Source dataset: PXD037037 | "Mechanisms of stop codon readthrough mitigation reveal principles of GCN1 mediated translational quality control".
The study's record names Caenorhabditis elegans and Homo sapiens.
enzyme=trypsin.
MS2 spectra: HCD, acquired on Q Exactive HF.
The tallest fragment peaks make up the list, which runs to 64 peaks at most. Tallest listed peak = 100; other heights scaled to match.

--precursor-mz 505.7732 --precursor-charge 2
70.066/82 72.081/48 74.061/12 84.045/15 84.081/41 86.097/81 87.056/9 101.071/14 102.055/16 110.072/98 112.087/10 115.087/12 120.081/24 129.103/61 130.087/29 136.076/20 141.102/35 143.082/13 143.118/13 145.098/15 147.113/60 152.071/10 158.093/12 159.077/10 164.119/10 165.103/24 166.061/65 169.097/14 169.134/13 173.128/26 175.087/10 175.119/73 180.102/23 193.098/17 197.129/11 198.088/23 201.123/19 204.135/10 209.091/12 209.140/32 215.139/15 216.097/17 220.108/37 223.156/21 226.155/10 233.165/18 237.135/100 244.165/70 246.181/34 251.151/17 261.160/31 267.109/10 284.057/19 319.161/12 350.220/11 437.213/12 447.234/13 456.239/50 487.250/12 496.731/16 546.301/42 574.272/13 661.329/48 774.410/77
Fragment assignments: 72.081 = V immonium | 86.097 = L/I immonium | 87.056 = N immonium | 110.072 = H immonium | 112.087 = R-NH3 immonium | 158.093 = y1-NH3 | 175.119 = y1 | 209.140 = a2 | 237.135 = b2 | 350.220 = b3 | 447.234 = y4 | 456.239 = y8^2 | 546.301 = y5 | 661.329 = y6 | 774.410 = y7
Candidates, best first: {"VHLDVSNAR": "99%"}
Mods: none; Calculated mass: 1009.5305 Da; Precursor error: +1.3 ppm; Matched intensity: 39%; Taxon: Caenorhabditis elegans; Precursor neutral mass: 1009.532 Da; Residues the ladder does not order: S6-A8